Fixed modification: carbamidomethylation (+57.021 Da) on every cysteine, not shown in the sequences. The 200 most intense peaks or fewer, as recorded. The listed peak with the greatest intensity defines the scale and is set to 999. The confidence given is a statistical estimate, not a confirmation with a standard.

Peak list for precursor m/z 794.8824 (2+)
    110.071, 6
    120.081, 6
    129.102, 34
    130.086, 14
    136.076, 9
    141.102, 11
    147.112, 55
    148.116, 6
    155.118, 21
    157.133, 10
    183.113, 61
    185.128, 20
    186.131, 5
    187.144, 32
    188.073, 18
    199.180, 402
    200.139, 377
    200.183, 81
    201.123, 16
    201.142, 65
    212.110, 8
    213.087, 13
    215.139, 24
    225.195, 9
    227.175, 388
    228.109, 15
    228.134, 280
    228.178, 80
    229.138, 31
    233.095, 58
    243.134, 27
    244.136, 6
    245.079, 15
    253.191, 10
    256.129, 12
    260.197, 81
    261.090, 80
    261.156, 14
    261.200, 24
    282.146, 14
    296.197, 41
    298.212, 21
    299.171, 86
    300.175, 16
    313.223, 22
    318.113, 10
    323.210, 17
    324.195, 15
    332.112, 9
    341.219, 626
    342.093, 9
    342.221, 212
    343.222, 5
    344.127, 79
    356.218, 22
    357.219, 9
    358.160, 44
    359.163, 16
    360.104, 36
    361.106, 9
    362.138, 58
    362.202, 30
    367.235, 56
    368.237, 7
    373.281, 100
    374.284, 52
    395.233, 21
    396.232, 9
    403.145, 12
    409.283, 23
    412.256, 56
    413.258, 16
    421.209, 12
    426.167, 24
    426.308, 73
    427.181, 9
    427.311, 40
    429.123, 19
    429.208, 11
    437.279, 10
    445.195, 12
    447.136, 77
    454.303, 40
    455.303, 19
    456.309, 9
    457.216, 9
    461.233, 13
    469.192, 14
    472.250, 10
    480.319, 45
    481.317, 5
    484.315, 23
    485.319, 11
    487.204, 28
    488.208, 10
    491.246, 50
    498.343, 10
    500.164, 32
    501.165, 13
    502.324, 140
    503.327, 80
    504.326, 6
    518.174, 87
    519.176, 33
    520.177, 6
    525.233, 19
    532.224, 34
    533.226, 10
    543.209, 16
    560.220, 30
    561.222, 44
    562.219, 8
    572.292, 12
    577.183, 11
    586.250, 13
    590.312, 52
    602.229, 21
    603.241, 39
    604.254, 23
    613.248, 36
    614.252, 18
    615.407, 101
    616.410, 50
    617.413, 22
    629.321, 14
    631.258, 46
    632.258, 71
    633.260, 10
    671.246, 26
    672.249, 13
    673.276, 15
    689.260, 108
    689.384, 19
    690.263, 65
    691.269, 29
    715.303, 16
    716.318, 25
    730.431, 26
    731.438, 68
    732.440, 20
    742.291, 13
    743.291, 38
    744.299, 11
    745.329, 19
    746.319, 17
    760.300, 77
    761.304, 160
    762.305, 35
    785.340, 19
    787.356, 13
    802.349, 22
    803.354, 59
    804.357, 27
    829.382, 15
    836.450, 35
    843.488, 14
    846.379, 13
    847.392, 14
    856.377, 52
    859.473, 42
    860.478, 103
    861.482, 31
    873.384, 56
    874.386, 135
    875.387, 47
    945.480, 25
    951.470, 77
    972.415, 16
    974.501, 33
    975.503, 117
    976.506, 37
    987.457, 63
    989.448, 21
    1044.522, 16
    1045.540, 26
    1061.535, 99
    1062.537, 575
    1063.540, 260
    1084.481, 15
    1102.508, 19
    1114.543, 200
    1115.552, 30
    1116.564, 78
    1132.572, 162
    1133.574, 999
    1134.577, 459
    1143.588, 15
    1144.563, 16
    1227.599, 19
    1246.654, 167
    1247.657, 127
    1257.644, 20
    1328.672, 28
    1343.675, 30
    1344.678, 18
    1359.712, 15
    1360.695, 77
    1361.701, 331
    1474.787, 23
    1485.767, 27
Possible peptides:
#1 METIYDFVVETNK (prob. 90%)
Modifications: none
Calculated monoisotopic mass: 1587.7491 Da
Intensity explained: 8%
Taxon: Staphylococcus aureus
Neutral mass: 1587.750 Da
Stretches of unproven order: M1-E2
Fragment annotation:
Imm-F	120.081
y1-H2O+	129.102
y1-NH3+	130.086
Imm-Y	136.076
y1+	147.112
y1+ isotope	148.116
a2+	233.095
b2+	261.090
y2+	261.156
b3-H2O+	344.127
b3+	362.138
y3+	362.202
b4-H2O+	457.216
y4+	491.246
y5+	590.312
y6+	689.384
y7+	836.450
y8+	951.470
y9+	1114.543
y9+ isotope	1115.552
y11+	1328.672
Probably co-isolated: LLNIASDEDIEILK, charge 2, m/z 793.44; its peaks: b2+ 227.175, y2+ 260.197, b3+ 341.219, y3+ 373.281, b4+ 454.303, y4+ 502.324, y5+ 615.407, y6+ 730.431, y7+ 859.473, y8+ 974.501, y9+ 1061.535, y10+ 1132.572

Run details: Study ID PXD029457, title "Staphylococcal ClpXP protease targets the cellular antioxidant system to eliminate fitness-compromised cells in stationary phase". The sample was prepared from Staphylococcus aureus. The digest was prepared with trypsin. Acquired on Orbitrap Fusion Lumos.